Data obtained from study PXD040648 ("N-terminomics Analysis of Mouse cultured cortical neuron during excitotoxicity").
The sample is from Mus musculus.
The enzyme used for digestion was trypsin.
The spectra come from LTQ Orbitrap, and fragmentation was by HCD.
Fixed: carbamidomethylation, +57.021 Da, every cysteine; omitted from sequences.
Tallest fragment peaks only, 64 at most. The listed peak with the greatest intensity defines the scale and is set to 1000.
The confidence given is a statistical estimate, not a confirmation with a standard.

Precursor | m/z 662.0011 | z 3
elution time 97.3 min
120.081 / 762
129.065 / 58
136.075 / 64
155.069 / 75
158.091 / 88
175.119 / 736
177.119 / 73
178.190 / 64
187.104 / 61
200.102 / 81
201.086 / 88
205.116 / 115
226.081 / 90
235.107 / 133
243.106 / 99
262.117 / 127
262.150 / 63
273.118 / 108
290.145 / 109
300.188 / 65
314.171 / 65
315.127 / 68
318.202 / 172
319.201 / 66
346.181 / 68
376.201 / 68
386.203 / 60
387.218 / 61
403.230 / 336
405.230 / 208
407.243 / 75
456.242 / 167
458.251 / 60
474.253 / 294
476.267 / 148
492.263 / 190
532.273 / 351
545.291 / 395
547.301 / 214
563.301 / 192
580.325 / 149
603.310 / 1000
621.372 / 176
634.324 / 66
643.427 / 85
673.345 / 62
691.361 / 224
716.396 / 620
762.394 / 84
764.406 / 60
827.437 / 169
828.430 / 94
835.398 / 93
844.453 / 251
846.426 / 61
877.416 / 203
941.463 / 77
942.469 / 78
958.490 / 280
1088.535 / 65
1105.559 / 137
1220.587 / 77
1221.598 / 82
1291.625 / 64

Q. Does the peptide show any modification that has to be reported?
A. Yes, namely a deuterated dimethyl label on the N-terminus.

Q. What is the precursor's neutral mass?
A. Neutral mass: 1982.981 Da; formula: (m/z − 1.00728) × 3.

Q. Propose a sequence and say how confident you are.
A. [+32.0564]-SSLSSAQADFNQLAELDR (confidence 90%)

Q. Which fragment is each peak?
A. 120.081 is imm. F | 158.091 is y1-NH3 | 175.119 is y1 | 200.102 is int. AQ | 201.086 is int. AE | 243.106 is int. NQ | 262.117 is int. FN | 273.118 is y2-NH3 | 290.145 is y2 | 314.171 is int. LAE | 315.127 is int. QAD | 386.203 is y3-NH3 | 403.230 is y3 | 407.243 is b4 | 476.267 is b5-H2O | 532.273 is y4 | 547.301 is b6-H2O | 603.310 is y5 | 716.396 is y6 | 764.406 is b8 | 827.437 is y7-NH3 | 844.453 is y7 | 941.463 is y8-NH3 | 942.469 is y8-NH3 M+1 | 958.490 is y8 | 1088.535 is y9-NH3 | 1105.559 is y9 | 1220.587 is y10 | 1221.598 is y10 M+1 | 1291.625 is y11

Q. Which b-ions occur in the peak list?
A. b4 and b8.

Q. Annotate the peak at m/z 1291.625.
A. The signal at m/z 1291.625 is annotated y11: the last 11 residues (ADFNQLAELDR), charge 1+.

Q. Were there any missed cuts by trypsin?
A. It has none.